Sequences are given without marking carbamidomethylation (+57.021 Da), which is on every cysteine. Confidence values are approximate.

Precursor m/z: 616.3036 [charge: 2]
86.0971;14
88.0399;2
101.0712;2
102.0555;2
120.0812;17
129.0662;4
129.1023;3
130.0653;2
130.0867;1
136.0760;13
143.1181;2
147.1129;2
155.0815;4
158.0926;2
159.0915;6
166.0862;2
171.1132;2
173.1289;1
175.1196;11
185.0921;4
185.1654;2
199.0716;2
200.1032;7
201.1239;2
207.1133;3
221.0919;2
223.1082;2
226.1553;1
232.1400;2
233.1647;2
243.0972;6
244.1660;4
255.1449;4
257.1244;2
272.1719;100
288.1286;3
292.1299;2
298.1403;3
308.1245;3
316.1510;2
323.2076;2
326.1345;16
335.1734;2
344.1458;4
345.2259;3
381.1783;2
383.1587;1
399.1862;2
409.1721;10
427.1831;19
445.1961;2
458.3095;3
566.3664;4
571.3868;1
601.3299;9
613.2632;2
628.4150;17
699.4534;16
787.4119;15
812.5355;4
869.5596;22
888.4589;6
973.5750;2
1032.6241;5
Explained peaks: 175.1196 y1 +R, 272.1719 y2 +P, 601.3299 y5 +TLD, 787.4119 y6 +W, 888.4589 y7 +T, 243.0972 b2 +[Formyl]-VD, 344.1458 b3 +T, 445.1961 b4 +T, 158.0926 y1-NH3, 255.1449 y2-NH3, 326.1345 b3-H2O, 427.1831 b4-H2O, 613.2632 b5-H2O, 316.1510 a3, 86.0971 imm. L/I, 88.0399 imm. D, 159.0915 imm. W
Proposed peptide: [Formyl]-VDTTWTLDPR (prob. 90%)
Chemical formula: C54H82N14O19; Intensity explained: 53%; Backbone bonds with an ion: 6 of 9; Neutral mass: 1230.593 Da

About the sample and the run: Biological source: Sordaria macrospora. Sample details: material: mycelium; medium: biomalt maize medium (BMM), liquid; time: 3 days growth; extract: anti-TagRFP-T pulldown, in-gel tryptic digest. Proteins were subjected to digestion with trypsin. The instrument in this experiment was Q Exactive HF. Charge deconvolution was applied to those fragments whose charge was readable.